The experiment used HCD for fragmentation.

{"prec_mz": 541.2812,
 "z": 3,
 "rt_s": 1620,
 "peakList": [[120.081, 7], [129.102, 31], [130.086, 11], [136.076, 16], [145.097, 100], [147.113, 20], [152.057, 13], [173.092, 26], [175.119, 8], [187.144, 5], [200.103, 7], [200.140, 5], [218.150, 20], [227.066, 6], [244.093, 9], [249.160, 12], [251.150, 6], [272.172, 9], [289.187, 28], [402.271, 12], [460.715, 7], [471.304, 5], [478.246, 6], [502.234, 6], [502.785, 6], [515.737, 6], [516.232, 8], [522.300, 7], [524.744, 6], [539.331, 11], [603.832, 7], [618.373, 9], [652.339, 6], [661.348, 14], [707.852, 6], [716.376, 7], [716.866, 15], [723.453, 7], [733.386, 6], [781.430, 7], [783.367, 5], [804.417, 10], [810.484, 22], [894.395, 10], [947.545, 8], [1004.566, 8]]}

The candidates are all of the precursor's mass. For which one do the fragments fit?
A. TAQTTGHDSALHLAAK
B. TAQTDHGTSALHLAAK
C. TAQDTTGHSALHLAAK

The answer is TAQDTTGHSALHLAAK, option C. Matched ions (b and y): 10 for A, 10 for B and 14 for C.

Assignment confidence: high, 99%
Assignments:
147.113	y1
218.150	y2
289.187	y3
145.097	y3(2+)
402.271	y4
539.331	y5
723.453	y7
810.484	y8
947.545	y9
1004.566	y10
502.785	y10(2+)
603.832	y12(2+)
661.348	y13(2+)
173.092	b2
129.102	y1-H2O
130.086	y1-NH3
200.140	y2-H2O
522.300	y5-NH3
652.339	y13-H2O(2+)
716.376	y14-H2O(2+)
716.866	y14-NH3(2+)
200.103	internal-AQ
244.093	internal-QD
251.150	internal-LH